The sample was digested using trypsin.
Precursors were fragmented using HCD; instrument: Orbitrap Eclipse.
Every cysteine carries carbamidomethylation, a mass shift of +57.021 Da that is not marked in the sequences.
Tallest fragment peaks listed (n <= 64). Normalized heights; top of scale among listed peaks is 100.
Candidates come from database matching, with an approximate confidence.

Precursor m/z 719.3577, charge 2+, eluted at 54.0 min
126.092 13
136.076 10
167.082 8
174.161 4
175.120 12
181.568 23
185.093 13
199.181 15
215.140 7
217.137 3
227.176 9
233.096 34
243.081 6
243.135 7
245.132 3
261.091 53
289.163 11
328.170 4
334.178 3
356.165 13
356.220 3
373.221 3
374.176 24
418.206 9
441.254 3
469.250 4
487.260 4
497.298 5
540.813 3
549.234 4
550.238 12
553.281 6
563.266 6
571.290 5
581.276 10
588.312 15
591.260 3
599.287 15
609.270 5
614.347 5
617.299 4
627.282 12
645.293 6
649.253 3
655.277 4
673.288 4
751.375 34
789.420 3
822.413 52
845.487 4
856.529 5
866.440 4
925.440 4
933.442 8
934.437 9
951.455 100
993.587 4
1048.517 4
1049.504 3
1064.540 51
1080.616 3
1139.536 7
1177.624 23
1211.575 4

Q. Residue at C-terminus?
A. Residue: arginine (R).

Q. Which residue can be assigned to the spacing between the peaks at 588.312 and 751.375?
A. The distance between the peaks is 163.063, which fits the residue mass of tyrosine (Y), 163.063.

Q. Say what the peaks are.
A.
* 175.120 = y1 +R
* 289.163 = y2 +N
* 418.206 = y3 +E
* 588.312 = y4 +K[+42.0106]
* 751.375 = y5 +Y
* 822.413 = y6 +A
* 951.455 = y7 +E
* 1064.540 = y8 +I
* 1177.624 = y9 +L
* 261.091 = b2 +EM
* 374.176 = b3 +L
* 487.260 = b4 +I
* 571.290 = y4-17
* 933.442 = y7-18
* 934.437 = y7-17
* 243.081 = b2-18
* 356.165 = b3-18
* 469.250 = b4-18
* 233.096 = a2
* 199.181 = int LI-28
* 215.140 = int IE-28
* 217.137 = int ML-28
* 227.176 = int LI
* 243.135 = int IE
* 245.132 = int ML
* 334.178 = int YK[+42.0106]
* 356.220 = int LIE
* 126.092 = K(ac)-17 immonium
* 136.076 = Y immonium

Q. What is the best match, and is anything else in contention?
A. EMLIEAYK[+42.0106]ENR (prob. 0.99)

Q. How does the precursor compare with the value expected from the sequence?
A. Against the calculated m/z of 719.3558, the error is +2.7 ppm.

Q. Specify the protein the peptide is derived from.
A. General negative regulator of transcription subunit 1 (CDC39, P25655), residues 907 to 917.

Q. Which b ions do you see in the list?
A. b2, b3 and b4.

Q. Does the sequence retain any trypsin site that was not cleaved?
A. Zero missed sites.